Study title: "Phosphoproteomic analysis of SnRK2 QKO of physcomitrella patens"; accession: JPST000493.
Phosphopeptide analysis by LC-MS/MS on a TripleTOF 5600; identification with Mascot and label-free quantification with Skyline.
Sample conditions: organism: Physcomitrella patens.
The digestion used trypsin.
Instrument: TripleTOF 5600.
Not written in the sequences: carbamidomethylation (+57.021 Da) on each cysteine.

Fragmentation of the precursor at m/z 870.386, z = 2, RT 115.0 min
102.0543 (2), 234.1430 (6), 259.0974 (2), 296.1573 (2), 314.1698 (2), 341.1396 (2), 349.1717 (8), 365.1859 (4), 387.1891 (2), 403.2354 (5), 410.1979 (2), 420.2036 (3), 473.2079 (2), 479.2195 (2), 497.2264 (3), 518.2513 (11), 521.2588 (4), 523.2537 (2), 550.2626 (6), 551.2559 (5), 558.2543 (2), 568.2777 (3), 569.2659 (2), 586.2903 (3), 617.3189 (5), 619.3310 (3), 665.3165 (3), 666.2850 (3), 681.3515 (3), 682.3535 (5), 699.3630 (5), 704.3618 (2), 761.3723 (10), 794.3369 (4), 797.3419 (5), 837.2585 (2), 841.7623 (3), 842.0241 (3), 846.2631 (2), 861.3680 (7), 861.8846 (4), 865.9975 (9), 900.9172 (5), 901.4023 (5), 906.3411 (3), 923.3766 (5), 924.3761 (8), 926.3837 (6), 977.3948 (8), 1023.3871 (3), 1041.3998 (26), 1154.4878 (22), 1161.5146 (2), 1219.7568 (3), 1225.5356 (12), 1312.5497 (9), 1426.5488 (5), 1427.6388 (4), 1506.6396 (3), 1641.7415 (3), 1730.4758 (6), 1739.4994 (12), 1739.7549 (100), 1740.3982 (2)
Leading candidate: EALNSAIDEEM[Oxidation]TADSK
Estimated confidence: almost certain
Molecular formula: C69H114N18O32S
Calculated mass: 1738.7567 Da
Cleavages seen: 11 of 15
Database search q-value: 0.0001
Measured neutral mass: 1738.757 Da
Explained peaks: {"1739.7549": "parent", "1041.3998": "y9", "1154.4878": "y10", "1225.5356": "y11", "1312.5497": "y12", "349.1717": "y3", "861.3680": "parent-H2O++", "926.3837": "y8", "234.1430": "y2", "699.3630": "b7", "797.3419": "y7", "682.3535": "b7-NH3", "521.2588": "y5", "861.8846": "parent-NH3++", "568.2777": "b6-H2O", "681.3515": "b7-H2O", "586.2903": "b6", "497.2264": "b5-H2O", "420.2036": "y4", "1506.6396": "b14", "1023.3871": "y9-H2O", "102.0543": "a1", "410.1979": "b4-H2O", "387.1891": "internal-SAID", "296.1573": "b3-H2O", "314.1698": "b3", "569.2659": "b6-NH3"}